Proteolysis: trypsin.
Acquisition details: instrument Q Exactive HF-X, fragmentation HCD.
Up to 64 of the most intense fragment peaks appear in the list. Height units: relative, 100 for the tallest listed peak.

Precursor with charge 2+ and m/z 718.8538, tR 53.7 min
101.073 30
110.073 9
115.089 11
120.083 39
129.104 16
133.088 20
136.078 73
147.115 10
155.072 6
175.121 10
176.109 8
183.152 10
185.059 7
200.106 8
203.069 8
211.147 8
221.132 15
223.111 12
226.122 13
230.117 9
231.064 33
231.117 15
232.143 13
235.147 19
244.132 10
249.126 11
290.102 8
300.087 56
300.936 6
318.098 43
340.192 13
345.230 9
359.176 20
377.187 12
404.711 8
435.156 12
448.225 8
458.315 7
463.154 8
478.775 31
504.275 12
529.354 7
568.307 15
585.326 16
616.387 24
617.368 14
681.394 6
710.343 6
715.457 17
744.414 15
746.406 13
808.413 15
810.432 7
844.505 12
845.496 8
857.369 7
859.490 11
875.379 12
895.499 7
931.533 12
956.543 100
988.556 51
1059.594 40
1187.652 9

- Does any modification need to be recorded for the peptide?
  None.

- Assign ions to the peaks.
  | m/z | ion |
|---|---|
| 956.543 | y_8 |
| 136.078 | immonium Y |
| 300.087 | b_3-H2O |
| 318.098 | b_3 |
| 231.064 | b_2 |
| 478.775 | y_8 2+ |
| 129.104 | y_1-H2O |
| 568.307 | internal PLEID |
| 746.406 | y_6 |
| 340.192 | internal PLE |
| 504.275 | y_4 |
| 859.490 | y_7 |
| 147.115 | y_1 |
| 203.069 | a_2 |
| 290.102 | a_3 |
| 463.154 | b_4-H2O |
| 681.394 | internal PLEIDL |
| 710.343 | parent-NH3 2+ |

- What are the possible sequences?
  1. DDSYPLEIDLEK [secure, 99%]